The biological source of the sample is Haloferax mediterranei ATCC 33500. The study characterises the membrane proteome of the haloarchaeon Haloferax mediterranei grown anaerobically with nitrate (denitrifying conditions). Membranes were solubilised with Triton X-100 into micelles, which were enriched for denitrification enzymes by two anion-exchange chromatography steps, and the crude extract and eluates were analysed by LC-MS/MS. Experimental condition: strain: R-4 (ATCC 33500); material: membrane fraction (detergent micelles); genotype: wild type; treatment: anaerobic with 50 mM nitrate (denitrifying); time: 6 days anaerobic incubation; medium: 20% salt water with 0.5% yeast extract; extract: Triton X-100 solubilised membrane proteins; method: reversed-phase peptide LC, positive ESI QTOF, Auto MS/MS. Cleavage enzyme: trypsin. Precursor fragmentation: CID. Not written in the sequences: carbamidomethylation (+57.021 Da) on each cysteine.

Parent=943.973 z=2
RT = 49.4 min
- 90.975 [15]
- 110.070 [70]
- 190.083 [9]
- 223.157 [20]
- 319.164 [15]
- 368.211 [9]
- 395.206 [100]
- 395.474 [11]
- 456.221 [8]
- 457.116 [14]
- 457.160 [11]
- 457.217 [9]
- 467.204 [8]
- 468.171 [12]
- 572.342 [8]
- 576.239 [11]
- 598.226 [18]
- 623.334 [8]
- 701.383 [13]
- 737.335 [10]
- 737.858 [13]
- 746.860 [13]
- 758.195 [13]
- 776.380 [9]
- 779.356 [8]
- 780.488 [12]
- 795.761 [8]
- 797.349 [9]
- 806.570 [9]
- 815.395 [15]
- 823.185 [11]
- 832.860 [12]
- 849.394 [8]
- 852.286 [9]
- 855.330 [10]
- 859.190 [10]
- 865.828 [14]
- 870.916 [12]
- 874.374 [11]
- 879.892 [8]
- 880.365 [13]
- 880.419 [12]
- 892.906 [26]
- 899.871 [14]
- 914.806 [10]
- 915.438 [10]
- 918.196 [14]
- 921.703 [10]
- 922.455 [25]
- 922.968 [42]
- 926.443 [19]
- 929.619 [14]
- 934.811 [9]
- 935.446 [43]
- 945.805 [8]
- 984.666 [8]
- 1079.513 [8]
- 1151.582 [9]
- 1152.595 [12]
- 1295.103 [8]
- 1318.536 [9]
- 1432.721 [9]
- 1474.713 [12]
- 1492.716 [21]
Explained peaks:
395.21 b(3)
110.07 immonium H
935.45 prec-NH3^2
1492.72 y(14)
319.16 y(3)
815.40 y(15)^2
746.86 y(14)^2
880.37 b(8)
737.86 y(14)-H2O^2
870.92 b(16)^2
1474.71 y(14)-H2O
456.22 y(4)
Hits: {"(+43.01)-TLHPEDGSPIIVEHGDK": "35%", "anything else": "65%"}
Precursor neutral mass: 1885.931 Da